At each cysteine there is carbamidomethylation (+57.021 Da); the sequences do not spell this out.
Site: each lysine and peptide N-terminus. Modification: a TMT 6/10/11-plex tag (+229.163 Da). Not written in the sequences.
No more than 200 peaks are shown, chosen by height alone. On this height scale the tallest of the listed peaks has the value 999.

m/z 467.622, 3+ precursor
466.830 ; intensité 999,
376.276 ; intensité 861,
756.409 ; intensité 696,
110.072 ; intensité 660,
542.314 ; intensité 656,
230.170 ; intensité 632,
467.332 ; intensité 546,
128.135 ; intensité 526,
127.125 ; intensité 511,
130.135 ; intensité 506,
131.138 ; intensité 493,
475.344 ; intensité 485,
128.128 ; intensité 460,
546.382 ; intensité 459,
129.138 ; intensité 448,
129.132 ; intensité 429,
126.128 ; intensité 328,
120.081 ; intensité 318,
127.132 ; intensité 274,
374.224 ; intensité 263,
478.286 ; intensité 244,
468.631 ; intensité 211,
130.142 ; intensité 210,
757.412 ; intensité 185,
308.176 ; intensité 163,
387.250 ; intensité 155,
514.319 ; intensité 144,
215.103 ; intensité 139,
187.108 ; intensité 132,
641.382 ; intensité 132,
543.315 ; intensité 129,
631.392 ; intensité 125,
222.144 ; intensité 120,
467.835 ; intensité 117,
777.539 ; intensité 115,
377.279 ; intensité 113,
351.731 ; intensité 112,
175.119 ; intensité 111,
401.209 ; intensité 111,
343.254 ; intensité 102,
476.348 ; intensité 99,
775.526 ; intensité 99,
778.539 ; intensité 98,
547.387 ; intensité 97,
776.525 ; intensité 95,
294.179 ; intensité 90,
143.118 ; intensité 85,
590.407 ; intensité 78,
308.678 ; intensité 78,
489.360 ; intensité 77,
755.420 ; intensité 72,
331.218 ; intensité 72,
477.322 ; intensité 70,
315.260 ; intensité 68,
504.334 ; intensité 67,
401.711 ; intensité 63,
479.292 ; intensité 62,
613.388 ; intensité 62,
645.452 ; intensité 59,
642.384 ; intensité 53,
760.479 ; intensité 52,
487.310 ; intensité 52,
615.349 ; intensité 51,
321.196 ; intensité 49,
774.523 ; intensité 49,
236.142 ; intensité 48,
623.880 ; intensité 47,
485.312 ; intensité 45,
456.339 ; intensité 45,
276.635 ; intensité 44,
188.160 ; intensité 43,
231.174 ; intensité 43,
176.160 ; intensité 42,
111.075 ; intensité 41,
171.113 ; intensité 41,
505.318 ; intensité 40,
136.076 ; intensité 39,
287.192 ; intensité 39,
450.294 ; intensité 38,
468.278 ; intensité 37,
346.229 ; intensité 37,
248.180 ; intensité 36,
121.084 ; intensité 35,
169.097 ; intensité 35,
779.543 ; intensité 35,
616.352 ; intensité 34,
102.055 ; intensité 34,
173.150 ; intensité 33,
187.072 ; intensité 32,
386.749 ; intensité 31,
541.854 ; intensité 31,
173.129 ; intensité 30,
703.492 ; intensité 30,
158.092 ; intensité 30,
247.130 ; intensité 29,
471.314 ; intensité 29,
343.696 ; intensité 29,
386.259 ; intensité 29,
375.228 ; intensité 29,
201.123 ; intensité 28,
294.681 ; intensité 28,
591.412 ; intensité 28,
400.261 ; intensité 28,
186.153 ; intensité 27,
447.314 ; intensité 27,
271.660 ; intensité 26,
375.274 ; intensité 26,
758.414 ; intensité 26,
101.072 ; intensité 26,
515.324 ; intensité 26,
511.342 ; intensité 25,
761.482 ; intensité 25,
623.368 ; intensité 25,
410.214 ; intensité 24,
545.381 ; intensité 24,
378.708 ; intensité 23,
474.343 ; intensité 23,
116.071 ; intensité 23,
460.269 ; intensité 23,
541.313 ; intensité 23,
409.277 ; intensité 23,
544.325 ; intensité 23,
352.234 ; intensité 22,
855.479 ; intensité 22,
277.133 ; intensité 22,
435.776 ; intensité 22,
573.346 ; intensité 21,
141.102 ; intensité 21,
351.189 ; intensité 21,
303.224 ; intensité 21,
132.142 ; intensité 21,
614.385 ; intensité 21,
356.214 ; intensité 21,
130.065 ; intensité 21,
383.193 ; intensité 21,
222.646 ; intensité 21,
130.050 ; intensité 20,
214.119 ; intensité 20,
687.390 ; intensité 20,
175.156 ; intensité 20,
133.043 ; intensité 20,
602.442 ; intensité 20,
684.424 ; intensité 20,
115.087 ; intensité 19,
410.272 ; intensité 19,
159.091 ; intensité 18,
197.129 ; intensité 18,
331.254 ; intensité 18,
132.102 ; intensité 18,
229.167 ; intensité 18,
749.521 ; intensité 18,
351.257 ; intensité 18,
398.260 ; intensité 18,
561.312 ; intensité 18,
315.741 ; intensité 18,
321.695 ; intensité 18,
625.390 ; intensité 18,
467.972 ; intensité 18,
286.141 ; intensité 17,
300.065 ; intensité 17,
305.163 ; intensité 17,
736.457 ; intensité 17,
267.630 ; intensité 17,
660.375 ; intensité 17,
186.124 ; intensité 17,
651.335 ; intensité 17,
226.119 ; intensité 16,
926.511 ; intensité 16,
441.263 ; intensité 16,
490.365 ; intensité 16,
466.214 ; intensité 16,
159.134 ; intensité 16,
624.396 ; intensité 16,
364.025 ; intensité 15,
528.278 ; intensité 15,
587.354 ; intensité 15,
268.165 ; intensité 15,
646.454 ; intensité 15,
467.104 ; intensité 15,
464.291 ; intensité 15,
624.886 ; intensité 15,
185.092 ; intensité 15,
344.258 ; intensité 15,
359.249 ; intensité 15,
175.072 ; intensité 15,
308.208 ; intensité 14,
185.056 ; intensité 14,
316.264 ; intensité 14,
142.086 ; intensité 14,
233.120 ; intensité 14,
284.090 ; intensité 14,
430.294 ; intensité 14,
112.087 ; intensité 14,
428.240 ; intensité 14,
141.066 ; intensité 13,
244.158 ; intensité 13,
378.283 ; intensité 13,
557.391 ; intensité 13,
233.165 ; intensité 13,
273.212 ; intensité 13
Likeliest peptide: GSPAVN[Deamidated]VAVK
Match probability: 99%
Mods: deamidation on N6
Elemental formula: C57[13C]8H111N13[15N]2O18
Order taken from the database: P3-A4
Assigned peaks: 126.128: reporter; 127.125: reporter; 127.132: reporter; 128.128: reporter; 128.135: reporter; 129.132: reporter; 129.138: reporter; 130.135: reporter; 130.142: reporter; 131.138: reporter; 132.142: reporter M+1; 141.102: PA-CO internal; 143.118: AV-CO internal; 169.097: PA internal; 171.113: AV internal; 185.092: SP internal; 187.108: VN[Deamidated]-CO internal; 215.103: VN[Deamidated] internal; 230.170: whole tag; 231.174: whole tag M+1; 268.165: PAV internal; 286.141: AVN[Deamidated] internal; 287.192: b_1; 346.229: a_2; 356.214: b_2-H2O; 359.249: y_1-NH3; 374.224: b_2; 375.228: b_2 M+1; 376.276: y_1; 377.279: y_1 M+1; 378.283: y_1 M+2; 383.193: PAVN[Deamidated] internal; 475.344: y_2; 476.348: y_2 M+1; 514.319: y_8 2+; 542.314: b_4; 543.315: b_4 M+1; 546.382: y_3; 547.387: y_3 M+1; 613.388: a_5; 614.385: a_5 M+1; 623.368: b_5-H2O; 641.382: b_5; 642.384: b_5 M+1; 645.452: y_4; 646.454: y_4 M+1; 756.409: b_6; 757.412: b_6 M+1; 758.414: b_6 M+2; 760.479: y_5; 761.482: y_5 M+1; 855.479: b_7; 926.511: b_8

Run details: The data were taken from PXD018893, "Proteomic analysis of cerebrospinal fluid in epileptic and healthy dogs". Sample: Canis lupus familiaris. Experimental condition: material: cerebrospinal fluid. The proteins were cleaved with trypsin. The instrument in this experiment was Q Exactive Plus.